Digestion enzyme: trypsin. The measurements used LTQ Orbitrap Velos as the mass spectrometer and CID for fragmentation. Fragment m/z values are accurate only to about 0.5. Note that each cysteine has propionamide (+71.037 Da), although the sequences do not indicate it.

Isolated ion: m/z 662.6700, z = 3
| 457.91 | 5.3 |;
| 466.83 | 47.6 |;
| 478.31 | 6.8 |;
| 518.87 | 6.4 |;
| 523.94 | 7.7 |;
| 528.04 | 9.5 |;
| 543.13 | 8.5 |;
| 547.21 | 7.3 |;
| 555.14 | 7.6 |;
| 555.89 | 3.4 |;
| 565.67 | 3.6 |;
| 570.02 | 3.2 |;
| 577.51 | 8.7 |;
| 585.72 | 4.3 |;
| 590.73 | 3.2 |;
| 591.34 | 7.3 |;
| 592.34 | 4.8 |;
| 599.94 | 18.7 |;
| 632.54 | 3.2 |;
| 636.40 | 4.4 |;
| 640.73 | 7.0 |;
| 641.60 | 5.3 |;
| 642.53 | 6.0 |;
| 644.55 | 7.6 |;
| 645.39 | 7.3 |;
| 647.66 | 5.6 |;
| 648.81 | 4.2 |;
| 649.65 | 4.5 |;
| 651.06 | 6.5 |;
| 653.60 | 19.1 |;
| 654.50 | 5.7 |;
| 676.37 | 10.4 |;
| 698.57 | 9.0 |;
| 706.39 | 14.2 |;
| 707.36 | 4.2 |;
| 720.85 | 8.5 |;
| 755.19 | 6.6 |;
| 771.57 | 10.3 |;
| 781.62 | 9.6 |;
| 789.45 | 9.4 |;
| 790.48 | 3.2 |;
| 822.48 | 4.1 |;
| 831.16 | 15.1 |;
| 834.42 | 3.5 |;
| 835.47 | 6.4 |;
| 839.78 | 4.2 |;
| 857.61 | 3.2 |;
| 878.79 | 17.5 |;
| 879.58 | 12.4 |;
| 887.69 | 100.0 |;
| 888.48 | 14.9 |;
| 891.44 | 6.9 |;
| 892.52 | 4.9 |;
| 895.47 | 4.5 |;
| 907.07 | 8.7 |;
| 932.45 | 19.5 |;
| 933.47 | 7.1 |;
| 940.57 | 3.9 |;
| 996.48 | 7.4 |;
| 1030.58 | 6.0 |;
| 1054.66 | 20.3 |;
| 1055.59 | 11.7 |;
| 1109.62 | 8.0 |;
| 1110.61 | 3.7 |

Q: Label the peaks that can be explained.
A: 478.31 y_4, 591.34 y_5 +I, 706.39 y_6 +D, 835.47 y_7 +E, 932.45 y_8 +P, 466.83 y_8^2, 523.94 y_9^2 +N, 781.62 y_13^2, 831.16 y_14^2 +V, 887.69 y_15^2 +L, 940.57 b_8, 1054.66 b_9 +N, 528.04 b_9^2, 698.57 b_12^2 +PED, 707.36 y_6 13C, 933.47 y_8 13C, 1055.59 b_9 13C

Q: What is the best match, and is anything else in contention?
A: VILVREETNPEDIDGMR (99%)

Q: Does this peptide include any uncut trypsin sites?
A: 1, namely after R5.

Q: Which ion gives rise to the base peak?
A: The peak at m/z 887.69 is the ion y_15^2, which here means the last 15 residues (LVREETNPEDIDGMR), charge 2+.

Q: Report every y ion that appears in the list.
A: y4, y5, y6, y7, y8, y9, y13, y14 and y15.

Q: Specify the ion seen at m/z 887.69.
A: m/z 887.69, ion y_15^2, the last 15 residues (LVREETNPEDIDGMR), charge 2+.